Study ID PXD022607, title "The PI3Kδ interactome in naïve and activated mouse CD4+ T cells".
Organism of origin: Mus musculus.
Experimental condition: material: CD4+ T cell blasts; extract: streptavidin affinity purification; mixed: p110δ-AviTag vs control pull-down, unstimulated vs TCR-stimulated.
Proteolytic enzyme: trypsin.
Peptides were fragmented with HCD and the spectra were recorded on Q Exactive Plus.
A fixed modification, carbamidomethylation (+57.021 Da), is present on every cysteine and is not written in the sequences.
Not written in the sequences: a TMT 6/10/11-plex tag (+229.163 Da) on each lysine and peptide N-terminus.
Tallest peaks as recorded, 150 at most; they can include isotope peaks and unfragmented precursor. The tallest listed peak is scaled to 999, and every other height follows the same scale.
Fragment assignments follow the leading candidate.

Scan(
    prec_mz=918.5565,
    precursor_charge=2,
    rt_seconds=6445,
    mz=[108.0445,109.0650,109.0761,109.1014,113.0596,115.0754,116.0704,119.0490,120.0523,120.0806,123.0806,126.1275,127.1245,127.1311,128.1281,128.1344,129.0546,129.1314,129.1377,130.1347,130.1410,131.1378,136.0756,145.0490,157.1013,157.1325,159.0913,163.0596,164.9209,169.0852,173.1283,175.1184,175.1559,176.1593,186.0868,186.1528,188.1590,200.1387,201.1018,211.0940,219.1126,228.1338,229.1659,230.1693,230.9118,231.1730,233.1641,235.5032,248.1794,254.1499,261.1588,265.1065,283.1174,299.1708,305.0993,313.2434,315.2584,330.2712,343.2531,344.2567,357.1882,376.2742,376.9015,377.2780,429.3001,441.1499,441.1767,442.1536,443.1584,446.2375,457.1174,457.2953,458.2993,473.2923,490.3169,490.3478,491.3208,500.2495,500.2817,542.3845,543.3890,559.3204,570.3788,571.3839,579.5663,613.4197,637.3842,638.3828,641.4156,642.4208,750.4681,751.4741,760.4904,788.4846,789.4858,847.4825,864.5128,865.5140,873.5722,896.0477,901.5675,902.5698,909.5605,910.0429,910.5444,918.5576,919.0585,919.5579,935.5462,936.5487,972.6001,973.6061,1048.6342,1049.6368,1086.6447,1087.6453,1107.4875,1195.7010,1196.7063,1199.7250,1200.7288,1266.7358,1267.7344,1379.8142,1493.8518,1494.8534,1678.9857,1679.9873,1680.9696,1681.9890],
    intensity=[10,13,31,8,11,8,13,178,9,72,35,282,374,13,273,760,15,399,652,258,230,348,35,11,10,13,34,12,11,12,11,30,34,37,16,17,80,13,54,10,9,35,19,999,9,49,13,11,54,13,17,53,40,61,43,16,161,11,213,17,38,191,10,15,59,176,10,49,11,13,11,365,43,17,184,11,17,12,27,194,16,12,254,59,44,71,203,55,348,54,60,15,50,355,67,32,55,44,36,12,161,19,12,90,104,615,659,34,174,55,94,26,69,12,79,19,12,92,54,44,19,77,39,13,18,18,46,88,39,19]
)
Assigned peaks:
376.2742	y1 +K
490.3169	y2 +N
637.3842	y3 +F
750.4681	y4 +L
864.5128	y5 +N
935.5462	y6 +A
1048.6342	y7 +I
1195.7010	y8 +F
1266.7358	y9 +A
1379.8142	y10 +L
1493.8518	y11 +N
343.2531	b1 +L
457.2953	b2 +N
570.3788	b3 +L
641.4156	b4 +A
788.4846	b5 +F
901.5675	b6 +I
972.6001	b7 +A
1086.6447	b8 +N
1199.7250	b9 +L
473.2923	y2-NH3
847.4825	y5-NH3
315.2584	a1
429.3001	a2
542.3845	a3
613.4197	a4
760.4904	a5
873.5722	a6
909.5605	precursor-H2O 2+
910.0429	precursor-NH3 2+
918.5576	precursor 2+
186.0868	int(AN)
200.1387	int(NL-CO)
219.1126	int(AF)
228.1338	int(NL)
233.1641	int(FI-CO)
261.1588	int(FI)
299.1708	int(NLA)
446.2375	int(NLAF)
120.0806	immonium F
230.1693	tag ion
126.1275	reporter
127.1245	reporter
127.1311	reporter
128.1281	reporter
128.1344	reporter
129.1314	reporter
129.1377	reporter
130.1347	reporter
130.1410	reporter
131.1378	reporter
231.1730	tag ion isotope
344.2567	b1 isotope
377.2780	y1 isotope
458.2993	b2 isotope
491.3208	y2 isotope
543.3890	a3 isotope
571.3839	b3 isotope
638.3828	y3 isotope
642.4208	b4 isotope
751.4741	y4 isotope
789.4858	b5 isotope
865.5140	y5 isotope
902.5698	b6 isotope
910.5444	precursor-NH3 2+ isotope
919.0585	precursor 2+ isotope
919.5579	precursor 2+ 2nd isotope
936.5487	y6 isotope
973.6061	b7 isotope
1049.6368	y7 isotope
1087.6453	b8 isotope
1196.7063	y8 isotope
1200.7288	b9 isotope
1267.7344	y9 isotope
1494.8534	y11 isotope
Rank 1: LNLAFIANLFNK [almost certain]
Mods: only the fixed ones | Elemental formula: C82[13C]8H144N18[15N]2O20 | Calculated mass: 1835.1075 Da | Precursor mass error: -4.9 ppm | Share of listed intensity explained: 87% | Bond coverage: 11 of 11 | Source protein: Plastin-2 (Lcp1, Q61233) | Protein's organism: Mus musculus | Precursor neutral mass: 1835.098 Da | Order taken from the database: none